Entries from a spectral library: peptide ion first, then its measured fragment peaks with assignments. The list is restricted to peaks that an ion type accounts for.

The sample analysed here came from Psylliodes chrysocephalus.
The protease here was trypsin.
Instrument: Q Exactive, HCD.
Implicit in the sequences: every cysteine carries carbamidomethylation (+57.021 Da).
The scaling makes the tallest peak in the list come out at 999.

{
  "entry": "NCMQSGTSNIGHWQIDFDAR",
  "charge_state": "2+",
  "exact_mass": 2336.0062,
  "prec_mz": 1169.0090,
  "mass": [175.119,246.156,247.086,275.081,361.182,406.121,420.138,508.251,534.179,621.210,623.278,736.361,779.282,847.392,858.912,864.420,902.423,957.940,962.355,966.461,980.351,1031.974,1050.500,1076.406,1093.438,1111.986,1160.501,1187.555,1244.580,1259.525,1270.483,1287.522,1357.659,1445.612,1471.703,1473.604,1558.736,1601.664,1659.778,1714.748,1716.808,1803.843,1829.773,1931.909,2062.944,2074.839,2091.866],
  "relInt": [116,999,35,386,104,228,41,423,107,67,336,223,42,34,69,307,97,72,34,55,39,155,437,38,94,77,764,218,612,58,36,197,150,50,135,135,192,122,89,106,200,262,150,68,36,52,221],
  "ann": ["y1+","y2+","a2+","b2+","y3+","b3+","int. CMQ","y4+","b4+","b5+","y5+","y6+","b7+","y7-NH3+","y15++","y7+","y16++","y17-NH3++","b9-H2O+","y17++","b9+","y18++","y8+","b10-NH3+","b10+","y19++","prec-NH3++","y9+","y10+","a12+","b12-NH3+","b12+","y11+","a13+","y12+","b13+","y13+","b14+","y14+","b15+","y15+","y16+","b16+","y17+","y18+","b18-NH3+","b18+"]
}
Estimated confidence: 99%

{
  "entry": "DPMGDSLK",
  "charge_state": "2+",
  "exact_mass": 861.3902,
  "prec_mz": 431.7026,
  "mass": [70.066,84.081,86.097,88.040,104.053,129.102,130.086,147.113,173.129,185.092,195.076,201.122,213.087,260.196,347.228,374.188,519.278,650.319],
  "relInt": [540,192,999,108,390,345,183,468,118,648,34,44,349,69,111,768,398,232],
  "ann": ["Imm-P","Imm-K-NH3","Imm-L/I","a1+","Imm-M","y1-H2O+","y1-NH3+","y1+","int. SL-CO","a2+","b2-H2O+","int. SL","b2+","y2+","y3+","y7++","y5+","y6+"]
}
Estimated confidence: 99%